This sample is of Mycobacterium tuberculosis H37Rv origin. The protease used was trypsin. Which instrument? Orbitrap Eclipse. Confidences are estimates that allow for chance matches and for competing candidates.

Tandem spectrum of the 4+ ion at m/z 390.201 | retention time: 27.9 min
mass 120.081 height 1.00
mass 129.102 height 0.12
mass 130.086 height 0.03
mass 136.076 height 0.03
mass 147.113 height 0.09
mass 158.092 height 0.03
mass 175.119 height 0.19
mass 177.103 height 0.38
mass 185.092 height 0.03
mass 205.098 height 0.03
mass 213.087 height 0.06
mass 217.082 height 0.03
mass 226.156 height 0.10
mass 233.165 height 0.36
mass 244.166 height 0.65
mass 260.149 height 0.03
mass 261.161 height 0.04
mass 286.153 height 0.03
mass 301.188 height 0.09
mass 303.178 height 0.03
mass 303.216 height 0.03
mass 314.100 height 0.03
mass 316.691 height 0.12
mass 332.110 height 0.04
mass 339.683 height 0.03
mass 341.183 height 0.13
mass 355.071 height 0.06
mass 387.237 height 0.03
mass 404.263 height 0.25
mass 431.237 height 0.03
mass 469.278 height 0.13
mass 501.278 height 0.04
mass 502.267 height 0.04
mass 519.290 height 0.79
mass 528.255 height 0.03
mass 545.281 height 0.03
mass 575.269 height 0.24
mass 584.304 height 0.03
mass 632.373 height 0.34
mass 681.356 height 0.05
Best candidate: KHSEIM[Oxidation]GTINQQR
Match confidence: fairly high
Species: Mycobacterium tuberculosis
Measured neutral mass: 1556.775 Da
Peak identities:
mass 120.081 height 1.00 ann none
mass 129.102 height 0.12 ann none
mass 130.086 height 0.03 ann none
mass 136.076 height 0.03 ann none
mass 147.113 height 0.09 ann none
mass 158.092 height 0.03 ann y1-NH3+
mass 175.119 height 0.19 ann y1+
mass 177.103 height 0.38 ann b3++
mass 185.092 height 0.03 ann none
mass 205.098 height 0.03 ann none
mass 213.087 height 0.06 ann none
mass 217.082 height 0.03 ann none
mass 226.156 height 0.10 ann none
mass 233.165 height 0.36 ann none
mass 244.166 height 0.65 ann none
mass 260.149 height 0.03 ann none
mass 261.161 height 0.04 ann none
mass 286.153 height 0.03 ann y2-NH3+
mass 301.188 height 0.09 ann none
mass 303.178 height 0.03 ann y2+
mass 303.216 height 0.03 ann none
mass 314.100 height 0.03 ann none
mass 316.691 height 0.12 ann none
mass 332.110 height 0.04 ann none
mass 339.683 height 0.03 ann none
mass 341.183 height 0.13 ann none
mass 355.071 height 0.06 ann none
mass 387.237 height 0.03 ann none
mass 404.263 height 0.25 ann none
mass 431.237 height 0.03 ann y3+
mass 469.278 height 0.13 ann none
mass 501.278 height 0.04 ann none
mass 502.267 height 0.04 ann none
mass 519.290 height 0.79 ann none
mass 528.255 height 0.03 ann y4-NH3+
mass 545.281 height 0.03 ann y4+
mass 575.269 height 0.24 ann none
mass 584.304 height 0.03 ann none
mass 632.373 height 0.34 ann none
mass 681.356 height 0.05 ann none
Another precursor seems to contribute: VPDPAPGK, charge 2, m/z 390.72; its peaks: y1+ 147.11, y3+ 301.19, y5+ 469.28, y6+ 584.30, y7+ 681.36